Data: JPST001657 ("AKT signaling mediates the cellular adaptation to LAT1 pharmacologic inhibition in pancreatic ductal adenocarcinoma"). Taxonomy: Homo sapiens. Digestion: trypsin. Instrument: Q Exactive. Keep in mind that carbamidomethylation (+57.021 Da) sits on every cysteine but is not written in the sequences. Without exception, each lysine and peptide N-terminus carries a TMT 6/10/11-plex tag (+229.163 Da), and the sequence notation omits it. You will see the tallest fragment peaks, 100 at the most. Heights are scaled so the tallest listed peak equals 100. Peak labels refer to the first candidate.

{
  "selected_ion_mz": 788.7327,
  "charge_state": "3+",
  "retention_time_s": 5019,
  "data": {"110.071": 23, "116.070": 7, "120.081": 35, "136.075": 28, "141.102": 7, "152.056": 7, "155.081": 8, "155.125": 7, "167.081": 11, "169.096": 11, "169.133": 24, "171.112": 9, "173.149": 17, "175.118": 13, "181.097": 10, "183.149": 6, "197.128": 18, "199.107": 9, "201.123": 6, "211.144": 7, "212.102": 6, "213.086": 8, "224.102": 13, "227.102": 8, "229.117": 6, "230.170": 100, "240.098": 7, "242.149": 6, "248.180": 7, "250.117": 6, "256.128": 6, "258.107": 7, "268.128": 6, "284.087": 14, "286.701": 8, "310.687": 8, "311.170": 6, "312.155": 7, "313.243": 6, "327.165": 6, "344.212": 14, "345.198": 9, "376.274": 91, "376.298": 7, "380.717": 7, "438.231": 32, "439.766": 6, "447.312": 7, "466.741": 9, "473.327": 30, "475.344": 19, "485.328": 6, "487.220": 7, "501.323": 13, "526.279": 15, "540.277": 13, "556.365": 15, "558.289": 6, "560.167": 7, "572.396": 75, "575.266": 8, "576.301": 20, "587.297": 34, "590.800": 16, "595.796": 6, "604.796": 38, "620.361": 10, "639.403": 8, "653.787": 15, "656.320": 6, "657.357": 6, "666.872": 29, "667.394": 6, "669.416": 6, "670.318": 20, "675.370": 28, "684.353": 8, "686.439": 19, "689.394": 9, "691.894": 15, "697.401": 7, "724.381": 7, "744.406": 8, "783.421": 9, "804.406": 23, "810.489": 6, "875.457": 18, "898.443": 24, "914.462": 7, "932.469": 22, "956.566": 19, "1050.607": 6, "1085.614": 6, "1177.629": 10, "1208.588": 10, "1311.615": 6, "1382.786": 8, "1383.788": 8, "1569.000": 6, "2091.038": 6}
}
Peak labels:
y1: 376.274
y2: 475.344
y3: 572.396
y3²⁺: 286.701
y4: 686.439
b3²⁺: 310.687
b6²⁺: 487.220
b9²⁺: 653.787
y4-NH3: 669.416
b4-H3PO4: 689.394
b4-H3PO4²⁺: 345.198
b5-H3PO4²⁺: 380.717
b6-H3PO4: 875.457
b6-H3PO4²⁺: 438.231
b7-H3PO4: 932.469
b7-H3PO4²⁺: 466.741
b8-H3PO4²⁺: 540.277
b9-H3PO4: 1208.588
b9-H3PO4²⁺: 604.796
b10-H3PO4²⁺: 670.318
NPV internal: 311.170
F immonium: 120.081
whole tag: 230.170
Candidate: RSFS[Phospho]ADGFEMLQNPVK 0.95
Elemental formula: C96[13C]8H165N24[15N]2O32PS
Calculated monoisotopic mass: 2363.1751 Da
Mass error: +0.5 ppm
Source protein: Retroelement silencing factor 1 (RESF1, Q9HCM1)
Protein positions: 1705-1720